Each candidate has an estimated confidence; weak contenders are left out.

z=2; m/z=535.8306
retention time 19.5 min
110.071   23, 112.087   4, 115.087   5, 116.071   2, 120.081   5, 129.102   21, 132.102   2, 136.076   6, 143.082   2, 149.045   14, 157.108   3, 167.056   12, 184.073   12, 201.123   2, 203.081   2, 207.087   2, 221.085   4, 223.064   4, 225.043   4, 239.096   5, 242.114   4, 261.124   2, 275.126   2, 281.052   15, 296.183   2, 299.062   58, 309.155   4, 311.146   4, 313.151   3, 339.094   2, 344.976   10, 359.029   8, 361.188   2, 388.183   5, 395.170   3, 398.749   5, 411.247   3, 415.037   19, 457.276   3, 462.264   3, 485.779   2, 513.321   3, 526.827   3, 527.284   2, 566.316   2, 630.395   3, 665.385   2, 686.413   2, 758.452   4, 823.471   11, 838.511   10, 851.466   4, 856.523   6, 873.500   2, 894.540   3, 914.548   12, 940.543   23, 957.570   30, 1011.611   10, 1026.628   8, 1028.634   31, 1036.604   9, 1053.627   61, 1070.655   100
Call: RRQAAVRTL, fairly high, 90%
Modifications: none
Precursor error: -0.2 ppm
Backbone bonds with an ion: 5 of 8
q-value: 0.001
Protein match: Voltage-gated chloride channel TMC4 (TMC4, Q7Z404)
Residues: 330-338
Protein's organism: Homo sapiens
Observed mass: 1069.647 Da
Residues the ladder does not order: A4-R7
Fragment matches: 1070.655 parent, 914.548 y8, 838.511 b7, 758.452 y7, 112.087 imm(R-NH3), 411.247 b7-NH3^2+, 630.395 y6, 526.827 parent-H2O^2+, 665.385 b6-NH3, 296.183 b2-NH3, 132.102 y1, 566.316 b5-NH3

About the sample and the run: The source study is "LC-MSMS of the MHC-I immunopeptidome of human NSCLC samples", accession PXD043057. The sample derives from Homo sapiens. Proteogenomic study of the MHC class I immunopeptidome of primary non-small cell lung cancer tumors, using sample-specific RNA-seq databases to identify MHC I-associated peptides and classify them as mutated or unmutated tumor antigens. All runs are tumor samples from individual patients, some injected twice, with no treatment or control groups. Was there a digestion step? No, the peptides were measured without protease treatment. The experiment used orbitrap as its mass spectrometer.